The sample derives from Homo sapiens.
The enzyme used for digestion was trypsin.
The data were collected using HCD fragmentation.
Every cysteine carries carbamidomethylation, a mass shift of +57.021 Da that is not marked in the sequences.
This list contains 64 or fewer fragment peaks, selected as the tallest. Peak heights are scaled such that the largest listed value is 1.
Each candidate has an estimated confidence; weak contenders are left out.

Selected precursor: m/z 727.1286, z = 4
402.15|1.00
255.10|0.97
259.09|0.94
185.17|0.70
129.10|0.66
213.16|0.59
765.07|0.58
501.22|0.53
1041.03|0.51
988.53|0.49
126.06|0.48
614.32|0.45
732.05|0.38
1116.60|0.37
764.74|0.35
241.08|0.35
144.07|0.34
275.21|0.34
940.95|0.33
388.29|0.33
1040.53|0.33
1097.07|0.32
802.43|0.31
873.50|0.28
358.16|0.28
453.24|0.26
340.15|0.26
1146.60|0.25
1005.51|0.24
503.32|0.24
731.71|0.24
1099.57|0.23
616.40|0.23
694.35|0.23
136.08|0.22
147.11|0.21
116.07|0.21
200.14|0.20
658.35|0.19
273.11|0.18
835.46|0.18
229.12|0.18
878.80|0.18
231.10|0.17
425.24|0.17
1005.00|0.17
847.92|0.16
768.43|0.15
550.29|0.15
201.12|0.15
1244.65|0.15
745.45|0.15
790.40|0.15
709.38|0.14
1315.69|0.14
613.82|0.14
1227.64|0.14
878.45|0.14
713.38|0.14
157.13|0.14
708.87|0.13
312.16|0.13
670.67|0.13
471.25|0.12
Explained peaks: 147.11 = y1, 275.21 = y2, 388.29 = y3, 503.32 = y4, 616.40 = y5, 745.45 = y6, 873.50 = y7, 988.53 = y8, 1116.60 = y9, 1244.65 = y10, 1315.69 = y11, 658.35 = y11(2+), 708.87 = y12(2+), 790.40 = y13(2+), 847.92 = y14(2+), 940.95 = y15(2+), 1005.00 = y16(2+), 1040.53 = y17(2+), 1097.07 = y18(2+), 731.71 = y18(3+), 1146.60 = y19(2+), 764.74 = y19(3+), 802.43 = y20(3+), 835.46 = y21(3+), 144.07 = b1, 273.11 = b2, 402.15 = b3, 501.22 = b4, 713.38 = b6, 129.10 = y1-H2O, 1099.57 = y9-NH3, 550.29 = y9-NH3(2+), 1227.64 = y10-NH3, 613.82 = y10-H2O(2+), 614.32 = y10-NH3(2+), 255.10 = b2-H2O, 116.07 = a1, 185.17 = internal VI-CO, 200.14 = internal AK, 201.12 = internal EV-CO, 213.16 = internal VI, 229.12 = internal EV, 231.10 = internal EE-CO, 241.08 = internal EE-H2O, 259.09 = internal EE, 340.15 = internal EEV-H2O, 358.16 = internal EEV, 471.25 = internal EEVI, 136.08 = immonium Y, 709.38 = y12(2+) isotope, 732.05 = y18(3+) isotope, 765.07 = y19(3+) isotope, 1005.51 = y16(2+) isotope, 1041.03 = y17(2+) isotope
Best candidate: [Acetyl]-TEEVIVIAKWDYTAQQDQELDIKK
Probability correct: 0.99
Calculated monoisotopic mass: 2904.4757 Da
Precursor mass error: +3.3 ppm
Intensity explained: 90%
Bonds covered: 23 of 23
Protein: Cytoplasmic protein NCK2 (NCK2, O43639)
Organism: Homo sapiens
Residues the ladder does not order: none